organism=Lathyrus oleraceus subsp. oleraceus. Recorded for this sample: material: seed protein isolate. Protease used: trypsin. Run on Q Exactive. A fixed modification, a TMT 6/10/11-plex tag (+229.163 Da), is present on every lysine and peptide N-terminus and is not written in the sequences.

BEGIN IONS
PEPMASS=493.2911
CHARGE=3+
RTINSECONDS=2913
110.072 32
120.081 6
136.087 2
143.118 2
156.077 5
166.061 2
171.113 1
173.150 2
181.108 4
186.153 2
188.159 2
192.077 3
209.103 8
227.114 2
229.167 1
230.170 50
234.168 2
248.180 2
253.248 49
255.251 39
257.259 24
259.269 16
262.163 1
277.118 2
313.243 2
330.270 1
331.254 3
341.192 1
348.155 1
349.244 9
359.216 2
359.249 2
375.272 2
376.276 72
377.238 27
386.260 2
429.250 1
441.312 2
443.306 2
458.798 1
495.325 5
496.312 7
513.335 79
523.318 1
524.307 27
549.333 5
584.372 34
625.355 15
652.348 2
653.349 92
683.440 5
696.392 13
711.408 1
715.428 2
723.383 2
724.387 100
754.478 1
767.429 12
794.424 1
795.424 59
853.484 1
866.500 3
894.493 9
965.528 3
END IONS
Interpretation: FFEAAVAHK
Reliability: very high
Modified residues: only the fixed ones; Molecular formula: C65[13C]8H110N14[15N]2O16; Mass error: +1.3 ppm; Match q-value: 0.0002; Protein: Xylose isomerase (KIW84_040385, A0A9D4XA28); Protein's organism: Pisum sativum; Observed mass: 1476.851 Da; Order not shown by the fragments: none
Fragment ions:
* 110.072 = imm(H)
* 120.081 = imm(F)
* 143.118 = internal AV-CO
* 171.113 = internal AV
* 181.108 = internal AH-CO
* 209.103 = internal AH
* 230.170 = cleaved tag
* 277.118 = internal FE
* 348.155 = internal FEA
* 349.244 = a1
* 359.249 = y1-NH3
* 376.276 = y1
* 377.238 = b1
* 495.325 = y2-H2O
* 496.312 = a2
* 513.335 = y2
* 524.307 = b2
* 584.372 = y3
* 625.355 = a3
* 653.349 = b3
* 683.440 = y4
* 696.392 = a4
* 724.387 = b4
* 754.478 = y5
* 767.429 = a5
* 795.424 = b5
* 866.500 = a6
* 894.493 = b6
* 965.528 = b7